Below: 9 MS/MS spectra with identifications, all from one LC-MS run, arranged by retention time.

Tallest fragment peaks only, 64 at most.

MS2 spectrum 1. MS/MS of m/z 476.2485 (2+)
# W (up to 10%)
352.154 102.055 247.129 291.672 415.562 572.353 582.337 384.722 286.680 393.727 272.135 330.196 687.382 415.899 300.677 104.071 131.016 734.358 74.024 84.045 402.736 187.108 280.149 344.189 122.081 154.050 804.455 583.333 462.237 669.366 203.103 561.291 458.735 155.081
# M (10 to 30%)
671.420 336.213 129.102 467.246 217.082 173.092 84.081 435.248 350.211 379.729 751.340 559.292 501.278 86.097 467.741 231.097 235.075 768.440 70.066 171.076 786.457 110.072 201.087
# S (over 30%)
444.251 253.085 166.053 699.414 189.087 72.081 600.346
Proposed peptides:
1. RDTKVVSM[Oxidation] (prob. 0.99)
Formula: C38H70N12O14S
Theoretical neutral mass: 950.4855 Da
Share of listed intensity explained: 66%
Peaks accounted for:
- 72.081: immonium V
- 84.081: immonium K-NH3
- 102.055: y1-CH4SO
- 166.053: y1
- 187.108: int(VS)
- 189.087: y2-CH4SO
- 217.082: int(DT)
- 235.075: y2-H2O
- 253.085: y2
- 272.135: b2
- 291.672: b5-H2O^2+
- 300.677: b5^2+
- 350.211: b6^2+
- 352.154: y3
- 384.722: b7-H2O^2+
- 393.727: b7^2+
- 444.251: prec-CH4SO^2+
- 467.246: prec-H2O^2+
- 467.741: prec-NH3^2+
- 501.278: b4
- 572.353: a5
- 582.337: b5-H2O
- 600.346: b5
- 671.420: a6
- 699.414: b6
- 768.440: b7-H2O

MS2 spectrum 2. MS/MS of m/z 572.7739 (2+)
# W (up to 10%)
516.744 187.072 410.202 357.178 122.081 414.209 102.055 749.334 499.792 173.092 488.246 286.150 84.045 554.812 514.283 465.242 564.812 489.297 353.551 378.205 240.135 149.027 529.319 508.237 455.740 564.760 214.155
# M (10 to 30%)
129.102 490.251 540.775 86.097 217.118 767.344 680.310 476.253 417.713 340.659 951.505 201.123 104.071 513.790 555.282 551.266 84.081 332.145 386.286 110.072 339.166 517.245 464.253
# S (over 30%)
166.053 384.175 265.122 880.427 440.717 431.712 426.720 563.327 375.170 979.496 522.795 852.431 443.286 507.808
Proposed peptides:
1. REQHESIVM[Oxidation] (prob. 0.99)
Formula: C46H77N15O17S
Theoretical neutral mass: 1143.5343 Da
Share of listed intensity explained: 61%
Peaks accounted for:
- 84.045: immonium E-H2O
- 86.097: immonium L/I
- 102.055: immonium E
- 110.072: immonium H
- 166.053: y1
- 201.123: y2-CH4SO
- 265.122: y2
- 286.150: b2
- 332.145: b5-NH3^2+
- 340.659: b5^2+
- 375.170: b6-H2O^2+
- 378.205: y3
- 384.175: b6^2+
- 414.209: b3
- 431.712: b7-H2O^2+
- 440.717: b7^2+
- 465.242: y4
- 490.251: b8^2+
- 540.775: prec-CH4SO^2+
- 551.266: b4
- 680.310: b5
- 749.334: b6-H2O
- 767.344: b6
- 852.431: a7
- 880.427: b7
- 951.505: a8
- 979.496: b8

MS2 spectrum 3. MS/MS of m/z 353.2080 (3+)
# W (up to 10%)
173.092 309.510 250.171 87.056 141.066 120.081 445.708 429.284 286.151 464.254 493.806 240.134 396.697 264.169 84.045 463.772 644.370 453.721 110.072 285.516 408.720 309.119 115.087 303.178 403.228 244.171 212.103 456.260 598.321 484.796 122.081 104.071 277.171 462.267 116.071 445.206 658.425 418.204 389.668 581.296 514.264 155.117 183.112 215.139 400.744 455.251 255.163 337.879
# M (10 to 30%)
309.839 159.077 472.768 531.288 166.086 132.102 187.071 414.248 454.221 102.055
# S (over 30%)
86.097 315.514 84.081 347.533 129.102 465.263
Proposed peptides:
1. REKLQRDL (prob. 0.90)
2. KERLQQQK (prob. 0.10)
The fragments do not clearly separate these candidates.
Formula: C44H80N16O14
Theoretical neutral mass: 1056.6040 Da
Share of listed intensity explained: 40%
Peaks accounted for (first sequence):
- 84.045: immonium E-H2O
- 84.081: immonium K-NH3
- 86.097: immonium L/I
- 102.055: immonium E
- 132.102: y1
- 255.163: b4-H2O^2+
- 264.169: b4^2+
- 286.151: b2
- 347.533: prec-NH3^3+
- 403.228: y3
- 414.248: b3
- 455.251: b7-NH3^2+
- 514.264: y4-NH3
- 531.288: y4
- 644.370: y5

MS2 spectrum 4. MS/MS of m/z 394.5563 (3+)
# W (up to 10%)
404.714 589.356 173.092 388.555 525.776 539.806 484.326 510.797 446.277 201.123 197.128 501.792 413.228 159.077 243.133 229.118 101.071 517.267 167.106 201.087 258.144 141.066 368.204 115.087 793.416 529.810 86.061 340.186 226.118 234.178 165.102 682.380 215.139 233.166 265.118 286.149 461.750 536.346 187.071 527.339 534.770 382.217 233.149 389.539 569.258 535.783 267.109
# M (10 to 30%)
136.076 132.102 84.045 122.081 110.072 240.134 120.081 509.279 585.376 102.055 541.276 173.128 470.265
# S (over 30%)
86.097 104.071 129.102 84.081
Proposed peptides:
1. KEPEKVNPQI (prob. 0.90)
Formula: C52H88N14O17
Theoretical neutral mass: 1180.6452 Da
Share of listed intensity explained: 39%
Peaks accounted for:
- 84.045: immonium E-H2O
- 84.081: immonium K-NH3
- 86.097: immonium L/I
- 101.071: immonium Q
- 102.055: immonium E
- 132.102: y1
- 240.134: b2-H2O
- 243.133: y2-NH3
- 258.144: b2
- 340.186: y3-NH3
- 388.555: prec-H2O^3+
- 404.714: b7-NH3^2+
- 413.228: b7^2+
- 461.750: b8^2+
- 517.267: b9-NH3^2+
- 525.776: b9^2+

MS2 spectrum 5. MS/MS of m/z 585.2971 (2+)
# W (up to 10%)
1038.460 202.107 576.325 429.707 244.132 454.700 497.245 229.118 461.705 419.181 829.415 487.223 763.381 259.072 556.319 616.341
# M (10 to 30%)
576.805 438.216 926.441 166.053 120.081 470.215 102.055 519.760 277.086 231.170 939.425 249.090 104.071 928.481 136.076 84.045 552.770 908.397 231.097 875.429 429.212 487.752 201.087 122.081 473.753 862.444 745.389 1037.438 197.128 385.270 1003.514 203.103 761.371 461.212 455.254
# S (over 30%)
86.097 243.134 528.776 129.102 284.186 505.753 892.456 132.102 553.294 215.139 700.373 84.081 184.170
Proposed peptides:
1. KDKEFGSM[Oxidation]VL (prob. 0.90)
Formula: C51H84N12O17S
Theoretical neutral mass: 1168.5798 Da
Share of listed intensity explained: 26%
Peaks accounted for:
- 84.045: immonium E-H2O
- 84.081: immonium K-NH3
- 86.097: immonium L/I
- 102.055: immonium E
- 120.081: immonium F
- 132.102: y1
- 231.170: y2
- 244.132: b2
- 461.212: b8-H2O^2+
- 461.705: b8-NH3^2+
- 470.215: b8^2+
- 875.429: b8-CH4SO
- 939.425: b8
Probably co-isolated: M[Oxidation]EFERQAEI (2+, m/z 584.77): b2 277.086, y5 616.341, y6 745.389, y7 892.456, b7 908.397, b8 1037.438

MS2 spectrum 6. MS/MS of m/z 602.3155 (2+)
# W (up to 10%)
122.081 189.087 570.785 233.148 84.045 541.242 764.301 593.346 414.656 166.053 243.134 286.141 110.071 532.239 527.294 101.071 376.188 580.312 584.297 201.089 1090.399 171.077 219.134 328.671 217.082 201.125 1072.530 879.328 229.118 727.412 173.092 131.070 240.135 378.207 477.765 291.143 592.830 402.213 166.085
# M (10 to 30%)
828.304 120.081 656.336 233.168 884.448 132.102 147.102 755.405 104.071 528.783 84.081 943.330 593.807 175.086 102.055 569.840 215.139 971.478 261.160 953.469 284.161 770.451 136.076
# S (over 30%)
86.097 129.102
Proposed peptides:
1. RELQEVESTL (prob. 0.99)
Formula: C50H86N14O20
Theoretical neutral mass: 1202.6143 Da
Share of listed intensity explained: 39%
Peaks accounted for:
- 84.045: immonium E-H2O
- 86.097: immonium L/I
- 101.071: immonium Q
- 102.055: immonium E
- 132.102: y1
- 215.139: y2-H2O
- 233.148: y2
- 328.671: b5^2+
- 378.207: b6^2+
- 527.294: b4
- 593.807: prec-NH3^2+
- 656.336: b5
- 727.412: a6
- 755.405: b6
- 884.448: b7
- 953.469: b8-H2O
- 971.478: b8
- 1072.530: b9

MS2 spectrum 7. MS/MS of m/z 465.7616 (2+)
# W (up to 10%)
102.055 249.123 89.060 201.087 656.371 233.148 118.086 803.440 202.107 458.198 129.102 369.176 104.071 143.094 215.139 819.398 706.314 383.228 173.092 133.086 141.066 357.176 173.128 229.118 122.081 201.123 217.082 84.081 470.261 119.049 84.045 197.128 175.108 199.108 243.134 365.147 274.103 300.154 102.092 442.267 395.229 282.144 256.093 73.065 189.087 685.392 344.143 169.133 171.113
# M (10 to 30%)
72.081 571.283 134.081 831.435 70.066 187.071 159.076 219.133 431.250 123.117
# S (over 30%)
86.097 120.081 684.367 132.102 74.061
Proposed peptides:
1. GESILPTTL (prob. 0.95)
2. AEVGIIESI (prob. 0.05)
The fragments do not clearly separate these candidates.
Formula: C41H71N9O15
Theoretical neutral mass: 929.5070 Da
Share of listed intensity explained: 39%
Peaks accounted for (first sequence):
- 70.066: immonium P
- 74.061: immonium T
- 84.045: immonium E-H2O
- 86.097: immonium L/I
- 102.055: immonium E
- 132.102: y1
- 159.076: a2
- 187.071: b2
- 215.139: y2-H2O
- 233.148: y2
- 256.093: b3-H2O
- 274.103: b3
- 282.144: int(PTT-H2O)
- 300.154: int(PTT)
- 369.176: b4-H2O
- 431.250: y4

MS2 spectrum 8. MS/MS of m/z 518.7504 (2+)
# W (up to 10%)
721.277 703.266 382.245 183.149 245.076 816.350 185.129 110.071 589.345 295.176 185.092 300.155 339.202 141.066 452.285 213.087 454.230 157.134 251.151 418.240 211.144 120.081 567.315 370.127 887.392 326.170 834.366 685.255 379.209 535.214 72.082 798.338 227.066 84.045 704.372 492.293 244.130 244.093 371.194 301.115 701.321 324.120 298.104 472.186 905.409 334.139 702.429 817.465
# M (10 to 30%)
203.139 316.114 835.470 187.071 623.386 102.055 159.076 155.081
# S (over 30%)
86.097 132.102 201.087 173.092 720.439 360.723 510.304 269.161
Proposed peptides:
1. GEGGSFGELAL (prob. 0.99)
Formula: C45H69N11O17
Theoretical neutral mass: 1035.4873 Da
Share of listed intensity explained: 39%
Peaks accounted for:
- 84.045: immonium E-H2O
- 86.097: immonium L/I
- 102.055: immonium E
- 120.081: immonium F
- 132.102: y1
- 159.076: a2
- 185.129: y2-H2O
- 187.071: b2
- 203.139: y2
- 244.093: b3
- 300.155: int(GEL)
- 301.115: b4
- 334.139: int(FGE)
- 371.194: int(GELA)
- 535.214: b6
- 703.266: b8-H2O
- 721.277: b8
- 816.350: b9-H2O
- 834.366: b9
- 887.392: b10-H2O
- 905.409: b10
Probably co-isolated: AEDPLGAIHL (2+, m/z 518.28): b2 201.087, y2 269.161, b3 316.114, y3 382.245, y5 510.304, y6 623.386, y7 720.439, y8 835.470

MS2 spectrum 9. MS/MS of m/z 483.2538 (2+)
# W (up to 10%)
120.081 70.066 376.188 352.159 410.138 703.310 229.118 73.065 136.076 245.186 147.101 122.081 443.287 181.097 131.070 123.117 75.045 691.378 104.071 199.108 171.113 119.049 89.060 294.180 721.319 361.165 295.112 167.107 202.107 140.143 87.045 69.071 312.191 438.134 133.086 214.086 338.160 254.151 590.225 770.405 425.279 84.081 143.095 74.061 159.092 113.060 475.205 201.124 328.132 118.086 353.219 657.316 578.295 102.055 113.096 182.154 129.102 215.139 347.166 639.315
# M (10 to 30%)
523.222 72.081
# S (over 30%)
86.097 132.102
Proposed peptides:
1. IDFM[Oxidation]PTIL (prob. 0.98)
Formula: C45H72N8O13S
Theoretical neutral mass: 964.4940 Da
Share of listed intensity explained: 65%
Peaks accounted for:
- 70.066: immonium P
- 74.061: immonium T
- 86.097: immonium L/I
- 120.081: immonium F
- 132.102: y1
- 171.113: int(PT-CO)
- 181.097: int(PT-H2O)
- 199.108: int(PT)
- 201.124: a2
- 215.139: int(TI)
- 229.118: b2
- 245.186: y2
- 294.180: int(PTI-H2O)
- 295.112: int(FM[Oxidation])
- 312.191: int(PTI)
- 376.188: b3
- 410.138: int(DFM[Oxidation])
- 425.279: y4-H2O
- 443.287: y4
- 523.222: b4
- 703.310: b6-H2O
- 721.319: b6
- 770.405: b7-CH4SO

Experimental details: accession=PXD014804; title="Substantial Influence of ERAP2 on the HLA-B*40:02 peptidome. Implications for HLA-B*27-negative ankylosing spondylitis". The specimen is from Homo sapiens. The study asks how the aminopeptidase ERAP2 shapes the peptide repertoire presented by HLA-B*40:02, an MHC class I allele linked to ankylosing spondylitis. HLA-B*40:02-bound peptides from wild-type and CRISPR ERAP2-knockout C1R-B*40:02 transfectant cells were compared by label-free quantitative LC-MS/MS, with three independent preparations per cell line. Sample conditions: strain: HMy2.C1R transfected with HLA-B*40:02; material: B lymphoblastoid cells; extract: HLA class I-bound peptides (W6/32 immunoaffinity, acid elution). Enzyme field: none; sample not digested. Mass spectrometer Q Exactive, fragmentation HCD.